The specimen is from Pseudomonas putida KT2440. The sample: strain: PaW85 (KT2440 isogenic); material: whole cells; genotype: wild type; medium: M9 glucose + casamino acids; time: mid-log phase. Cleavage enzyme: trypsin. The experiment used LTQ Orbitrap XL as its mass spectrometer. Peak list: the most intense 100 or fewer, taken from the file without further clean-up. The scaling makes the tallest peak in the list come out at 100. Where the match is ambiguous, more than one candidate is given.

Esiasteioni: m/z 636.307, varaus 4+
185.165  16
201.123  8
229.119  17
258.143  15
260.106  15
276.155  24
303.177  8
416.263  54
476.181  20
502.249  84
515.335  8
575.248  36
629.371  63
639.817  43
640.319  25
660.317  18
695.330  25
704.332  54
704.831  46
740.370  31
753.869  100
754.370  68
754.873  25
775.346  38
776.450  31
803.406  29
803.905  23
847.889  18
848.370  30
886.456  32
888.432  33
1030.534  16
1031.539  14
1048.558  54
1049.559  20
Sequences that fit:
  VC(cam)SEVFGSAVVEFDKIDSAPEEK | firm
PTMs: carbamidomethylation on C2 | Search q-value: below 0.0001 | From protein: Elongation factor Tu-B (tufB, Q88QN7) | Organism: Pseudomonas putida
Interpreted peaks: 753.869: y13^2+, 502.249: y4, 754.370: y13^2+ M+1, 704.332: y12^2+, 704.831: y12^2+ M+1, 639.817: y11^2+, 775.346: y7, 575.248: b5, 888.432: y8, 803.406: y14^2+, 640.319: y11^2+ M+1, 754.873: y13^2+ M+2, 695.330: y12-18^2+, 276.155: y2, 803.905: y14^2+ M+1, 476.181: b4, 660.317: y6, 229.119: internal EV, 258.143: y2-18, 260.106: b2, 201.123: internal EV-28